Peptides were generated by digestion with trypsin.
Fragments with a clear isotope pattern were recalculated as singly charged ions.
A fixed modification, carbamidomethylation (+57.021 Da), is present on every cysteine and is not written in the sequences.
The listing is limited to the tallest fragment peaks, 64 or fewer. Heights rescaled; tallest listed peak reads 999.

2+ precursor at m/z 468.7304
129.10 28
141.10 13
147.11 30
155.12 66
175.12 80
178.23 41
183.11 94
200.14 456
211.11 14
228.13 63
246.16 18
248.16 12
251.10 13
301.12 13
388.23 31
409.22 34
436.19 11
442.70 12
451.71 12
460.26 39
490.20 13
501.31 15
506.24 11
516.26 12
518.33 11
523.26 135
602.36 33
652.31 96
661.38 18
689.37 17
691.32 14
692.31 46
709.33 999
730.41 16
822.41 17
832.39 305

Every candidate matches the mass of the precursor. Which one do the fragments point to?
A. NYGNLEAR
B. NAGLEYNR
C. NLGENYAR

C. b and y ions matched to peaks: 4 for A, 2 for B and 9 for C.

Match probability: 99%
Fragment annotation:
175.12	y1
246.16	y2
409.22	y3
523.26	y4
652.31	y5
709.33	y6
822.41	y7
228.13	b2
691.32	b6
506.24	y4-NH3
692.31	y6-NH3
211.11	b2-NH3
200.14	a2
301.12	GEN internal